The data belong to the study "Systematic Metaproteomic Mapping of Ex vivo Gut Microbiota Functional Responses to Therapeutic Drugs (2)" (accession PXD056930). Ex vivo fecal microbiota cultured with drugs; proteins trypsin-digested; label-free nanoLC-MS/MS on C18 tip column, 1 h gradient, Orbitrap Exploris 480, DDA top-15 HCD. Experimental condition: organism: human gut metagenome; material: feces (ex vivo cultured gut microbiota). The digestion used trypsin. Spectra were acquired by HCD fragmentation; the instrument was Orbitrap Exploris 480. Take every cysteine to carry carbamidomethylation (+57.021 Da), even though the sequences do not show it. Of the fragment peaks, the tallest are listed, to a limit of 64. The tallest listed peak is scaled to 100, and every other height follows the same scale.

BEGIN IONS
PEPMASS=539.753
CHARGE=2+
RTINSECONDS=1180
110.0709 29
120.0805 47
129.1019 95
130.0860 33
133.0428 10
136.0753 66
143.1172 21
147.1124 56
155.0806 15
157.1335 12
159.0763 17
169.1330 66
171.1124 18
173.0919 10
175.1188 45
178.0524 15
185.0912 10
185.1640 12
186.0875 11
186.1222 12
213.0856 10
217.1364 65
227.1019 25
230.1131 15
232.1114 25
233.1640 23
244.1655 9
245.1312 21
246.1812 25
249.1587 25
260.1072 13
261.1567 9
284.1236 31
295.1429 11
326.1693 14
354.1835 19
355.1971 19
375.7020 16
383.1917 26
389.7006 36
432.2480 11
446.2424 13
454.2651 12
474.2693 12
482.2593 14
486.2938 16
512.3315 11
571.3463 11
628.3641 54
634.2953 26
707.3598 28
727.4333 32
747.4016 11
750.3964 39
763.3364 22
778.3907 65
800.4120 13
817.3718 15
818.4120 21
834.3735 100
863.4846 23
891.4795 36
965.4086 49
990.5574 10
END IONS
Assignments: 175.1188 y1 +R, 474.2693 y4 +GLE, 634.2953 y5 +C, 763.3364 y6 +E, 834.3735 y7 +A, 965.4086 y8 +M, 245.1312 b2 +IM, 217.1364 a2, 133.0428 imm. C(cam)
Proposed peptide: IMAECGLER - 99%
Formula: C43H75N13O15S2; Monoisotopic mass: 1077.4947 Da; Matched intensity: 21%; Neutral mass: 1077.491 Da; Stretches of unproven order: G6-E8
Probable second peptide in the scan: THRPTGGALVGPEVVK, charge 3, m/z 539.97; its peaks: 147.1124 y1, 246.1812 y2, 571.3463 y5, 628.3641 y6, 707.3598 b7, 727.4333 y7, 778.3907 b8, 891.4795 b9